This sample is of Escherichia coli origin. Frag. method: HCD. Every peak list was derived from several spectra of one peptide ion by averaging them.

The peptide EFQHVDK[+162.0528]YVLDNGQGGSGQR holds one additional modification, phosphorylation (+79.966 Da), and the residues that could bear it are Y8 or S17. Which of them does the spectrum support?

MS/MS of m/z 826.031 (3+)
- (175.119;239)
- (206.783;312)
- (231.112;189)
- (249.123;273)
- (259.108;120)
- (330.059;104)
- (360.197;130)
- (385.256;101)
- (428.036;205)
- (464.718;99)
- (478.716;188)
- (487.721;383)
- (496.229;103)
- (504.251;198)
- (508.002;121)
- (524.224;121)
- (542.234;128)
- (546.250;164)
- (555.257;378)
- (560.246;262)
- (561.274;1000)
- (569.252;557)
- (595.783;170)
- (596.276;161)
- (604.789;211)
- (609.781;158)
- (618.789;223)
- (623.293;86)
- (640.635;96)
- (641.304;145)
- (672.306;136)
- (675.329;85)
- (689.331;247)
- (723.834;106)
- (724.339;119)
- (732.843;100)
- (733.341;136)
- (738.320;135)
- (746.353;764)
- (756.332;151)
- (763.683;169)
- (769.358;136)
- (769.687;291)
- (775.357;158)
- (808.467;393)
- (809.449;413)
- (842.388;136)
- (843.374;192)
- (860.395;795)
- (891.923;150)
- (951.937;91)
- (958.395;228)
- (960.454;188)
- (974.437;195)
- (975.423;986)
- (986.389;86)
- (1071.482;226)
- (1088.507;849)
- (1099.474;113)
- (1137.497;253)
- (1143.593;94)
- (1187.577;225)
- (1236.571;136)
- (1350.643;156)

The modified residue is Y8: EFQHVDK[+162.0528]Y[+79.9663]VLDNGQGGSGQR. ion(s): y6 at 561.274, y9 at 860.395 and y11 at 1088.507 | fits: Y8 | does not fit: S17.

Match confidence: 0.99
Assigned peaks: 561.27 -> y6; 975.42 -> y10; 1088.51 -> y11; 860.40 -> y9; 746.35 -> y8; 249.12 -> a2; 689.33 -> y7; 175.12 -> y1; 1071.48 -> y11-NH3; 1187.58 -> y12; 504.25 -> y5; 843.37 -> y9-NH3; 756.33 -> b6; 641.30 -> b5; 842.39 -> y9-H2O; 672.31 -> y7-NH3; 738.32 -> b6-H2O; 360.20 -> y3; 542.23 -> b4; 524.22 -> b4-H2O; 259.11 -> b2-H2O; 623.29 -> b5-H2O